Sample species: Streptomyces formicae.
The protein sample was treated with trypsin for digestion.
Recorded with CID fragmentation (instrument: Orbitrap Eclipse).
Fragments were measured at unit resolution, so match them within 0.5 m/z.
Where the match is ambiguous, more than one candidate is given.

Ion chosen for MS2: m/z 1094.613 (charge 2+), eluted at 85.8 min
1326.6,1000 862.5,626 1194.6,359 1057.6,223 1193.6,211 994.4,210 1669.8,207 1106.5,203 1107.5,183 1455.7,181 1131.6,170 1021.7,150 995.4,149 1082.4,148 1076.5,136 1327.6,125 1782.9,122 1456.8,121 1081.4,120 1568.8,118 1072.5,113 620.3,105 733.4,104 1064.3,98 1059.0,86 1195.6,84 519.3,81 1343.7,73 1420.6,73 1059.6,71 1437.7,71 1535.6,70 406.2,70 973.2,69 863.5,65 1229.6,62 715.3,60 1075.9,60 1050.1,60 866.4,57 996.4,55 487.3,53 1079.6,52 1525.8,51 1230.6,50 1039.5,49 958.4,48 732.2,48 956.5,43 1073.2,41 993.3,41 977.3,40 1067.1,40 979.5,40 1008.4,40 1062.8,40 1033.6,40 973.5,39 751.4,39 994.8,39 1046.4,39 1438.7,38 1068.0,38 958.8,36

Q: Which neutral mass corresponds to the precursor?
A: 2187.211 Da, from (m/z − 1.00728) × 2.

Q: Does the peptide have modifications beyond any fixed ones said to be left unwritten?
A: Affirmative: a TMTpro tag on the N-terminus.

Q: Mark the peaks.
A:
406.2,b1
487.3,y5
519.3,b2
620.3,b3
732.2,y8
733.4,b4
862.5,b5
863.5,b5 M+1
958.4,y10
1039.5,y11-H2O
1057.6,y11
1131.6,b8
1229.6,y13
1230.6,b9
1326.6,y14
1327.6,y14 M+1
1343.7,b10
1437.7,y15-H2O
1455.7,y15
1525.8,b12-H2O
1568.8,y16
1669.8,y17
1782.9,y18

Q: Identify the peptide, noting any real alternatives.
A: (+304.21)-TITLEPGDVLLSGTPAGSR - almost certain, 99%

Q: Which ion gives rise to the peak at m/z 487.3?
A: What appears at m/z 487.3 is y5, namely the last 5 residues (PAGSR), charge 1+.